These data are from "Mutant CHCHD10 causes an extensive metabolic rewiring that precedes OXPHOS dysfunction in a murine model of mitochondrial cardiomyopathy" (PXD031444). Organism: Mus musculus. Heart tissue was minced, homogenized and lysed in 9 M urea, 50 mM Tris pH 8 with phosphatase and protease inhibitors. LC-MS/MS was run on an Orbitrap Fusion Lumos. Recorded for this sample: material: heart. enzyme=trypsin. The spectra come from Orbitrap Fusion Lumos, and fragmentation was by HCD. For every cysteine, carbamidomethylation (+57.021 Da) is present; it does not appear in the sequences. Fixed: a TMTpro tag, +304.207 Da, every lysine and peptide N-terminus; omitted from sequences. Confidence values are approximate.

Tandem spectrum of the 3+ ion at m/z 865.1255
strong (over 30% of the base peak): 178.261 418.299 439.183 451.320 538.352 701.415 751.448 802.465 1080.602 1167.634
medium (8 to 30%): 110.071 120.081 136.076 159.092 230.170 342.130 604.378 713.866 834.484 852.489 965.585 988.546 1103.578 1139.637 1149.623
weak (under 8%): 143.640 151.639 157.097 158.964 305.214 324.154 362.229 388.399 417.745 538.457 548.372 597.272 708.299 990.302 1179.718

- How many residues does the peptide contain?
  The peptide has 16 residues.

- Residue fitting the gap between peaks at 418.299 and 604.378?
  Measured gap 186.079 versus residue mass 186.079: a match to tryptophan (W).

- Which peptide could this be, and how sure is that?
  LWFTLDSPPEDWTYSK (0.99)

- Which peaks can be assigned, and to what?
  120.08 (imm(F)), 136.08 (imm(Y)), 159.09 (imm(W)), 305.21 (whole tag), 324.15 (PPE internal), 342.13 (PED internal), 418.30 (b1), 439.18 (PPED internal), 451.32 (y1), 538.35 (y2), 604.38 (b2), 701.42 (y3), 713.87 (y9(2+)), 751.45 (b3), 802.47 (y4), 834.48 (b4-H2O), 852.49 (b4), 965.59 (b5), 988.55 (y5), 1080.60 (b6), 1103.58 (y6), 1139.64 (a7), 1149.62 (b7-H2O), 1167.63 (b7)

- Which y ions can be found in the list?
  y1, y2, y3, y4, y5, y6 and y9.